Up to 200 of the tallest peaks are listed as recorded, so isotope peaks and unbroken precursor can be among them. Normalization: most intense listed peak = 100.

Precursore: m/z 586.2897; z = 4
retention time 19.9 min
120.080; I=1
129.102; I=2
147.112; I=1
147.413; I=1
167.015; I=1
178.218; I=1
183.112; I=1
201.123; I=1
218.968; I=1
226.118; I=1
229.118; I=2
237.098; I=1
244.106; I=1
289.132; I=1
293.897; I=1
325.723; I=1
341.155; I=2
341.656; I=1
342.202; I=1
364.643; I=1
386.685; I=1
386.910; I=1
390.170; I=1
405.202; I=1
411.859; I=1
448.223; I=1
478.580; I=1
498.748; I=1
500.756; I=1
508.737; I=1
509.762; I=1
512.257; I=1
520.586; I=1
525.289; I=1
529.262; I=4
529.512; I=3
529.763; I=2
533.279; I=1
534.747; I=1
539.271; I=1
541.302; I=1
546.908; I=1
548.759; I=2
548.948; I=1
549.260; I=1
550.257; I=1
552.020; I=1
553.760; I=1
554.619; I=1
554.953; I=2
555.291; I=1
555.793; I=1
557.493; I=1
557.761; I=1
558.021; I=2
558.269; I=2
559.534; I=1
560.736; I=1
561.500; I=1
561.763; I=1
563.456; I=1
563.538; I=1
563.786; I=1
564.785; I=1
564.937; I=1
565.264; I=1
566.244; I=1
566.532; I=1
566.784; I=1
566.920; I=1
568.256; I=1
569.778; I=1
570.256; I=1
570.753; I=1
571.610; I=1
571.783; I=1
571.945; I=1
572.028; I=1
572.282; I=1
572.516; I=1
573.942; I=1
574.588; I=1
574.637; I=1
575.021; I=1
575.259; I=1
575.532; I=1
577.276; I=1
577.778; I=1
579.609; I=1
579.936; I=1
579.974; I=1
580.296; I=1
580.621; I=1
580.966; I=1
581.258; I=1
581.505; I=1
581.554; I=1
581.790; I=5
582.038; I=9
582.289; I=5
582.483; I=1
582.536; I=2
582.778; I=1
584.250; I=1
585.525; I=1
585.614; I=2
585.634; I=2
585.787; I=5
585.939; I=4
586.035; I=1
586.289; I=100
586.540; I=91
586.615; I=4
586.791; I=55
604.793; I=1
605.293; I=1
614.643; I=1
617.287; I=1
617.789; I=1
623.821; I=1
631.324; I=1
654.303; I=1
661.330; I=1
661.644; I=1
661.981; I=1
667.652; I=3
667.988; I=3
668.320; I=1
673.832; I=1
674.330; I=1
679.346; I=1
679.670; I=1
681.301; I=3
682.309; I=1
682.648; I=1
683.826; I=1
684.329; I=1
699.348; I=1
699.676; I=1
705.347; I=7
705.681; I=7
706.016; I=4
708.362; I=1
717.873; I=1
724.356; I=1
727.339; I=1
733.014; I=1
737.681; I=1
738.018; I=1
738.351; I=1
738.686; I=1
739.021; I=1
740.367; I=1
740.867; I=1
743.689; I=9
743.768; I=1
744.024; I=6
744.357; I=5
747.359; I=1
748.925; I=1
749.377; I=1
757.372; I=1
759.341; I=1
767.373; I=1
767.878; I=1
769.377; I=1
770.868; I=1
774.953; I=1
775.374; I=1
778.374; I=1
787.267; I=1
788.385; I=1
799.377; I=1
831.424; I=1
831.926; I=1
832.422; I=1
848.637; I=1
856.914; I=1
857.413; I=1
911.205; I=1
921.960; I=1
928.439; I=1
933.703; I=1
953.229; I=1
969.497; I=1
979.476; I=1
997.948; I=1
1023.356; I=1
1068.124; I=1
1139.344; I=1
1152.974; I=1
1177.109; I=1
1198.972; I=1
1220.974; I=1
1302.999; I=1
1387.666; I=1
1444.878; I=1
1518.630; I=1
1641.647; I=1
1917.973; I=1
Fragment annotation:
* 129.10 = y1-H2O
* 147.11 = y1
* 201.12 = a2
* 229.12 = b2
* 289.13 = y2-H2O
* 341.16 = y5^2
* 341.66 = y5^2 iso1
* 342.20 = b3
* 405.20 = y6^2
* 411.86 = y10^3
* 448.22 = b7^2
* 498.75 = b8^2
* 529.26 = y17^4
* 529.51 = y17^4 iso1
* 529.76 = y17^4 iso2
* 548.76 = y9^2
* 549.26 = y9^2 iso1
* 554.62 = b14^3
* 554.95 = b14^3 iso1
* 555.29 = b14^3 iso2
* 558.02 = y18^4
* 558.27 = y18^4 iso1
* 571.61 = y14^3
* 571.95 = y14^3 iso1
* 572.28 = y14^3 iso2
* 581.79 = prec-H2O^4
* 582.04 = prec-NH3^4
* 582.29 = prec-NH3^4 iso1
* 582.54 = prec-NH3^4 iso2
* 584.25 = y4
* 586.29 = prec^4
* 586.54 = prec^4 iso1
* 586.79 = prec^4 iso2
* 617.29 = y10^2
* 617.79 = y10^2 iso1
* 623.82 = b10^2
* 667.65 = y16^3
* 667.99 = y16^3 iso1
* 668.32 = y16^3 iso2
* 673.83 = y11^2
* 674.33 = y11^2 iso1
* 681.30 = y5
* 682.31 = y5 iso1
* 705.35 = y17^3
* 705.68 = y17^3 iso1
* 706.02 = y17^3 iso2
* 724.36 = y12^2
* 743.69 = y18^3
* 744.02 = y18^3 iso1
* 744.36 = y18^3 iso2
* 749.38 = b6-H2O
* 788.39 = y13^2
* 831.42 = b14^2
* 831.93 = b14^2 iso1
* 832.42 = b14^2 iso2
* 856.91 = y14^2
* 857.41 = y14^2 iso1
* 1387.67 = b12-NH3
Call: LDLC[+57.0215]KHQTIHTGEKPYNC[+57.0215]K
P(correct): 99%
Competing matches: none close
Modifications: carbamidomethylation on C4 and carbamidomethylation on C18; Elemental formula: C100H160N30O31S2; Calculated monoisotopic mass: 2341.1307 Da; Explained intensity: 82%; Cleavages seen: 13 of 18; Neutral mass: 2341.130 Da; Order taken from the database: C4-K5, T11-E13, Y16-C18

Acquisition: Recorded for this sample: run type: standard. The experiment used HCD for fragmentation. These are synthetic peptides, not a digest.